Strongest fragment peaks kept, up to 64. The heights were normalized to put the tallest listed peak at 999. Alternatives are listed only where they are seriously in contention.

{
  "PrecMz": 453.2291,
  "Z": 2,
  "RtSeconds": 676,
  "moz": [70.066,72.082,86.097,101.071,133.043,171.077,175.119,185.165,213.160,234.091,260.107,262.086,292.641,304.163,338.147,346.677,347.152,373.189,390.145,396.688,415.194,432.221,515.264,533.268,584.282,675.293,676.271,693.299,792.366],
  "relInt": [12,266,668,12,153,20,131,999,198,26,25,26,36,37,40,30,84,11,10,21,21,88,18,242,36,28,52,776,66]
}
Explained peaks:
y1 +R 175.119
y2 +E 304.163
y3 +Q 432.221
y4 +T 533.268
y5 +C[Carbamidomethyl] 693.299
y5 2+ 347.152
y6 +V 792.366
y6 2+ 396.688
b2 +LV 213.160
b3 +C[Carbamidomethyl] 373.189
y3-NH3 415.194
y5-H2O 675.293
y5-NH3 676.271
y5-H2O 2+ 338.147
b5-H2O 584.282
a2 185.165
internal C[Carbamidomethyl]T-CO 234.091
internal VC[Carbamidomethyl] 260.107
internal C[Carbamidomethyl]T 262.086
internal C[Carbamidomethyl]TQ 390.145
imm. V 72.082
imm. L/I 86.097
imm. Q 101.071
imm. C(cam) 133.043
Candidates, best first:
  LVC[Carbamidomethyl]TQER (prob. 99%)
Modifications: carbamidomethylation on C3; Monoisotopic mass: 904.4437 Da; Mass error: -0.0 ppm; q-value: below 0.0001; Protein match: Anti-sigma factor antagonist (FRAAL6574, Q0RBI8); Position in protein: 79-85; Taxon: Frankia alni

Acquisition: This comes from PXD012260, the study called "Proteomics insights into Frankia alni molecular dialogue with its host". Sample organism: Frankia alni ACN14a. Conditions of this sample: strain: ACN14a. Protease for the digest: trypsin. Instrument | Q Exactive.